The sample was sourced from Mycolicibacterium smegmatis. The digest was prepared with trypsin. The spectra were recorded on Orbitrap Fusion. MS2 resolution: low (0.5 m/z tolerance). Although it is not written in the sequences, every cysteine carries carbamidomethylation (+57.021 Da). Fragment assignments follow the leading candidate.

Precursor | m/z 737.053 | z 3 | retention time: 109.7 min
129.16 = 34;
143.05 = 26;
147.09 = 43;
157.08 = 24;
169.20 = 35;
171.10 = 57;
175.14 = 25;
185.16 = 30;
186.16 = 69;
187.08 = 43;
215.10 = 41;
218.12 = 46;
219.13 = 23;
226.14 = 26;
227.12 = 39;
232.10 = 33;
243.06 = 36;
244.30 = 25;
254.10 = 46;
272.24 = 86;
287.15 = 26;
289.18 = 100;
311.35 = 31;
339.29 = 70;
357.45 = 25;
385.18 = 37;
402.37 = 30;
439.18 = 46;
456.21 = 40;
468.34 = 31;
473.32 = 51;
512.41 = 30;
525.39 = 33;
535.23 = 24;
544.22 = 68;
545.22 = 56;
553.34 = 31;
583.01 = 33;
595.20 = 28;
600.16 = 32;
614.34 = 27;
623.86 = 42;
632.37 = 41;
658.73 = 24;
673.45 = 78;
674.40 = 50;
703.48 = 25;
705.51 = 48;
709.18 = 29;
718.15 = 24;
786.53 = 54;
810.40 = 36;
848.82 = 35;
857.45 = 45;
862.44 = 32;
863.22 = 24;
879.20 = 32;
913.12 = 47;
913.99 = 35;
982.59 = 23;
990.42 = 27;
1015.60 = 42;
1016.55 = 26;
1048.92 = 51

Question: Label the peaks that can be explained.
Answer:
147.09: y1
218.12: y2
289.18: y3
402.37: y4
473.32: y5
673.45: y7
786.53: y8
857.45: y9
1015.60: y11
705.51: y15 2+
862.44: y18 2+
913.12: y19 2+
1048.92: y22 2+
171.10: b2
272.24: b3
385.18: b4
254.10: b3-H2O
990.42: b10-H2O
703.48: b15-H2O 2+
143.05: a2
544.22: y6 or y12 2+
1016.55: y11 M+1

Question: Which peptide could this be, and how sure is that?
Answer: LGTLTNAEHADASAAIEAAIAAK
Match probability: 0.99

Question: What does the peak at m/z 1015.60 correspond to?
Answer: mz=1015.60; ion=y11; description=the last 11 residues (SAAIEAAIAAK), charge 1+